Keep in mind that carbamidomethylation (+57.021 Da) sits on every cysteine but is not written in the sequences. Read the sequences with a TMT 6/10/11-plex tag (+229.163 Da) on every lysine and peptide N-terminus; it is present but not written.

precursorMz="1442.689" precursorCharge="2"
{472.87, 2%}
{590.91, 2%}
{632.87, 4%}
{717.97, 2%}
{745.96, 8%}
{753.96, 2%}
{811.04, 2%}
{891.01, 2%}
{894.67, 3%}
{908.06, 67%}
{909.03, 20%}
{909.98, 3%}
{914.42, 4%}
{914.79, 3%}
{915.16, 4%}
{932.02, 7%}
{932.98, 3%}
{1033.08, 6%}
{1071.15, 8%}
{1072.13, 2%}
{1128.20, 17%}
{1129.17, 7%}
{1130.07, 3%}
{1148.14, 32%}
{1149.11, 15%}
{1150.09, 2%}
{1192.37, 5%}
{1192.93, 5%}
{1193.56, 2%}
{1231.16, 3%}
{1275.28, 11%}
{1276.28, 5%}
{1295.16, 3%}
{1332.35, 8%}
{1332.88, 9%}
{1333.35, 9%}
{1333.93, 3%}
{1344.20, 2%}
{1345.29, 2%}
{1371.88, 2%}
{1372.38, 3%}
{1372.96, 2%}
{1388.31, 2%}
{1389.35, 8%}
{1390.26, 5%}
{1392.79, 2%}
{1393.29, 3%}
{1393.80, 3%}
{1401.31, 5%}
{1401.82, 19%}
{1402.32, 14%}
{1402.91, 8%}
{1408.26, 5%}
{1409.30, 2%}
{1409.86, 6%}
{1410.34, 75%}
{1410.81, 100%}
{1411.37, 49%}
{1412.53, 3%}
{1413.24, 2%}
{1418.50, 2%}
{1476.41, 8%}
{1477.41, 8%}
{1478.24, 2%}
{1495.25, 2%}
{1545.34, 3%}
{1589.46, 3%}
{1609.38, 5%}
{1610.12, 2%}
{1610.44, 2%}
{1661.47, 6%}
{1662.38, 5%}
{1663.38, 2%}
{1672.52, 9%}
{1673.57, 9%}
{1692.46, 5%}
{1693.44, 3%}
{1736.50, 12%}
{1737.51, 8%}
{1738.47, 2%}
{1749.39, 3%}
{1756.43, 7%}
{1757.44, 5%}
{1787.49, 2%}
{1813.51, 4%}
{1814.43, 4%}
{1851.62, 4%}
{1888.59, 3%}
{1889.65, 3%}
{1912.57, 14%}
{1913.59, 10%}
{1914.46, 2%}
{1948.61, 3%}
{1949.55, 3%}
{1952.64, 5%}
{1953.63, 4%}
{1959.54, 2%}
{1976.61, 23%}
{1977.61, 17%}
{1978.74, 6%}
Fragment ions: 590.91 -> y3 +QSK, 753.96 -> y4 +Y, 811.04 -> y5 +G, 908.06 -> y6 +P, 1071.15 -> y7 +Y, 1128.20 -> y8 +G, 1275.28 -> y9 +F, 1389.35 -> y10 +N, 1476.41 -> y11 +S, 1589.46 -> y12 +L, 1736.50 -> y13 +M[Oxidation], 1851.62 -> y14 +D, 1952.64 -> y15 +T, 472.87 -> b2 +NE, 632.87 -> b3 +C, 745.96 -> b4 +L, 932.02 -> b5 +W, 1033.08 -> b6 +T, 1148.14 -> b7 +D, 1295.16 -> b8 +M[Oxidation], 1408.26 -> b9 +L, 1495.25 -> b10 +S, 1609.38 -> b11 +N, 1756.43 -> b12 +F, 1813.51 -> b13 +G, 1976.61 -> b14 +Y, 1372.38 -> y10-NH3, 915.16 -> b5-NH3, 1738.47 -> b12-H2O, 1959.54 -> b14-NH3, 717.97 -> a4, 909.03 -> y6 M+1, 932.98 -> b5 M+1, 1072.13 -> y7 M+1, 1129.17 -> y8 M+1, 1149.11 -> b7 M+1, 1276.28 -> y9 M+1, 1409.30 -> b9 M+1, 1477.41 -> y11 M+1, 1737.51 -> y13 M+1, 1757.44 -> b12 M+1, 1814.43 -> b13 M+1, 1953.63 -> y15 M+1, 1977.61 -> b14 M+1
Assignment: NECLWTDM[Oxidation]LSNFGYPGYQSK
Confidence: very strong
Protein match: Metalloproteinase inhibitor 3 (TIMP3, P35625)
Location: 161-180
Taxon: Homo sapiens
Precursor neutral mass: 2883.363 Da

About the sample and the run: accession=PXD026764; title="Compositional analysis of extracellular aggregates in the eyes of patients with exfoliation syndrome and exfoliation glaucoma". In terms of species, the sample is from Homo sapiens. The sample: material: lens capsule; fraction: 29% acetonitrile elution step. Protein digestion was performed with trypsin. MS/MS on Orbitrap Fusion, fragmentation by CID. The fragment scans are low resolution (about ±0.5 m/z).